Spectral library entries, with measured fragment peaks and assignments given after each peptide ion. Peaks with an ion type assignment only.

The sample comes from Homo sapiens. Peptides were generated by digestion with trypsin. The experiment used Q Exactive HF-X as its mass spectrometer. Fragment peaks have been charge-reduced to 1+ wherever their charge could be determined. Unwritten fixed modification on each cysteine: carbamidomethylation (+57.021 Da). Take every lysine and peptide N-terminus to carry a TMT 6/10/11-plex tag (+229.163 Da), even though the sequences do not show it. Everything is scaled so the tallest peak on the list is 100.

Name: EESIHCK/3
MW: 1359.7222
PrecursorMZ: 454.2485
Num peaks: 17
102.055 10 imm. E
110.071 100 imm. H
133.043 4 imm. C(cam)
230.170 77 whole tag
298.097 4 internal HC
359.213 8 b1
376.276 51 y1
488.255 21 b2
536.307 54 y2
547.294 7 a3
557.277 8 b3-H2O
575.288 53 b3
660.377 14 a4
670.361 5 b4-H2O
673.365 28 y3
688.373 21 b4
825.428 4 b5
Estimated confidence: 99%

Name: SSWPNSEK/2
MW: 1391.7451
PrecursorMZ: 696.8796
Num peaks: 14
230.170 100 whole tag
289.207 4 a1
317.202 18 b1
376.239 10 a2
376.275 34 y1
386.223 5 b2-H2O
404.234 32 b2
562.319 34 a3
572.301 5 b3-H2O
590.314 27 b3
592.350 10 y3
706.393 5 y4
803.446 73 y5
989.524 5 y6
Estimated confidence: 98%

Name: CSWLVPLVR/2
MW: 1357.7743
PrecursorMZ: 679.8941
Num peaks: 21
158.092 5 y1-NH3
159.092 7 imm. W
175.119 43 y1
230.170 65 whole tag
257.161 7 y2-NH3
310.212 5 internal LVP
362.205 10 a1
390.201 10 b1
449.238 4 a2
467.297 12 y4-NH3
477.233 7 b2
484.324 14 y4
635.317 5 a3
663.312 18 b3
696.476 4 y6
748.402 3 a4
776.396 31 b4
875.465 24 b5
882.556 4 y7
969.588 10 y8
1358.782 100 parent
Estimated confidence: 99%

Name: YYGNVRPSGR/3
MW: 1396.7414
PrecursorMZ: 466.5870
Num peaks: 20
112.087 17 imm. R-NH3
136.076 35 imm. Y
158.092 17 y1-NH3
175.119 54 y1
208.616 5 y4++
230.170 58 whole tag
319.172 4 y3
393.234 16 b1
399.198 6 y4-NH3
416.225 47 y4
491.768 6 b6++
555.299 11 y5-NH3
556.297 13 b2
613.317 16 b3
699.363 5 a4
727.361 21 b4
825.431 12 y8-NH3
988.495 8 y9-NH3
1005.521 13 y9
1397.747 100 parent
Estimated confidence: 99%

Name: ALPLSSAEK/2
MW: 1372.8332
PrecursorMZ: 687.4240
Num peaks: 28
102.055 5 imm. E
183.113 3 internal LS-H2O
183.149 10 internal LP-CO
201.124 4 internal LS
211.144 9 internal LP
230.170 100 whole tag
273.212 26 a1
298.176 3 internal PLS
301.207 76 b1
376.276 31 y1
386.296 21 a2
414.292 58 b2
487.308 3 y2-H2O
505.319 11 y2
511.345 3 b3
576.356 11 y3
596.433 3 a4
624.429 5 b4
663.389 8 y4
711.460 5 b5
750.420 22 y5
798.493 3 b6
863.504 7 y6
942.547 3 y7-H2O
960.557 61 y7
998.574 5 b8
1073.641 8 y8
1373.841 100 parent
Estimated confidence: 99%